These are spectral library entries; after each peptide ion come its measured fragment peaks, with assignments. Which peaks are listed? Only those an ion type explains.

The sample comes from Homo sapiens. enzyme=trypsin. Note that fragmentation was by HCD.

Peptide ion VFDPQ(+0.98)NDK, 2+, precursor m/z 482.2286
120.081 72 <imm. F>
129.102 21 <y1-H2O>
130.086 8 <y1-NH3>
147.113 17 <y1>
185.092 2 <internal DP-CO>
213.088 3 <internal DP>
219.150 54 <a2>
227.103 7 <internal PQ(+0.98)>
244.093 3 <internal Q(+0.98)N>
244.130 7 <y2-H2O>
247.146 13 <b2>
262.141 3 <y2>
301.643 3 <y5++>
362.170 3 <b3>
376.185 13 <y3>
456.173 8 <internal DPQ(+0.98)N>
505.231 2 <y4>
602.279 100 <y5>
700.285 3 <y6-NH3>
717.308 30 <y6>
864.376 17 <y7>
Estimated confidence: strong